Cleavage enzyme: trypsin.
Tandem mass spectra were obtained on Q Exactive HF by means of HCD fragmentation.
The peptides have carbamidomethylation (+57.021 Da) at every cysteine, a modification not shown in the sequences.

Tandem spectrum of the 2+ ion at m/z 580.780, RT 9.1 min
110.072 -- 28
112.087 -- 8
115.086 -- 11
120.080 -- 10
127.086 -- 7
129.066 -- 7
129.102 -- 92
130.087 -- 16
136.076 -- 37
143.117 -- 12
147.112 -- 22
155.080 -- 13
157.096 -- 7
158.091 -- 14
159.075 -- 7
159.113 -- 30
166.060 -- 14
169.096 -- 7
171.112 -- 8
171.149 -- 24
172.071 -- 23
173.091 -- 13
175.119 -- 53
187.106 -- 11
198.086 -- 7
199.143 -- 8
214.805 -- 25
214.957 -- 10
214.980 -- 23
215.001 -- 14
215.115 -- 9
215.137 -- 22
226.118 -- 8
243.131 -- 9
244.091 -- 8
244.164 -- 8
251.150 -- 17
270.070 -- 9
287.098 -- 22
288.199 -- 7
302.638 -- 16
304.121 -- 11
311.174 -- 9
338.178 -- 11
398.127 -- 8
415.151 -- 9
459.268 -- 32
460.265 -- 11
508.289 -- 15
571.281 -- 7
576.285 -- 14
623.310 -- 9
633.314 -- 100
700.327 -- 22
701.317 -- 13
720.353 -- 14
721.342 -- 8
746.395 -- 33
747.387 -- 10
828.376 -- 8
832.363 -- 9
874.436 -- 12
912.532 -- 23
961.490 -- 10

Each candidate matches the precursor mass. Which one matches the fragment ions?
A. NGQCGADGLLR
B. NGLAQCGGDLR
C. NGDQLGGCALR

C fits best.

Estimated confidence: high, 99%
Marked peaks: {"R-NH3 immonium": 112.087, "y1-NH3": 158.091, "b2": 172.071, "y1": 175.119, "b3-NH3": 270.070, "b3": 287.098, "y2": 288.199, "b4-NH3": 398.127, "b4": 415.151, "y5": 576.285, "y6": 633.314, "y7": 746.395}